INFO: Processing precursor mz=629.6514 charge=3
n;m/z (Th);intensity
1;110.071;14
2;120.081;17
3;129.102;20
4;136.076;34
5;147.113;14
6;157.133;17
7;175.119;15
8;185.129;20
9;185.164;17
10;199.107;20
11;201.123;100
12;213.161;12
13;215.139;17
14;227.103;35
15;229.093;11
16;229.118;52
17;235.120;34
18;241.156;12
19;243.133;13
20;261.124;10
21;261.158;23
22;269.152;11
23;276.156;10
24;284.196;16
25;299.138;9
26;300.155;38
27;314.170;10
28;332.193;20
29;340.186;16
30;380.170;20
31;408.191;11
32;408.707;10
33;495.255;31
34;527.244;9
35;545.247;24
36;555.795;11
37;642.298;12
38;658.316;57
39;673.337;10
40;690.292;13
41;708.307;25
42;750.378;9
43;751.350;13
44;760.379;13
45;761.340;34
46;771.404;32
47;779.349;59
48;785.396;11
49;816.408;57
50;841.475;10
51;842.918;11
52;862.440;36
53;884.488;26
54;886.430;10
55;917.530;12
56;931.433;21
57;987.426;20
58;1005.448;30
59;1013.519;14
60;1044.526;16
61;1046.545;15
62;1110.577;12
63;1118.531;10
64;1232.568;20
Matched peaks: 147.113 y1+, 276.156 y2+, 816.408 y7+, 408.707 y7++, 931.433 y8+, 1044.526 y9+, 1232.568 y11+, 673.337 y12++, 229.118 b2+, 300.155 b3+, 129.102 y1-H2O+, 785.396 y14-H2O++, 201.123 a2+, 314.170 internal-AIQ[+0.9840]
Best hit: DLAIQ[+0.9840]LGMLDPAEKDEK, fair, 75% or DLAIQLGMLDPAEKDEK isolated at M+1, speculative, 25%
The extra dalton could be deamidation or an isotope peak.

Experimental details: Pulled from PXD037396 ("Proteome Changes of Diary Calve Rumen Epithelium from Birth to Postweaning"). The sample originates from Bos taurus. Sample conditions: strain: Holstein; material: rumen epithelium. Peptides were produced with trypsin as the protease. Instrument used: Q Exactive HF. Fragmentation used: HCD.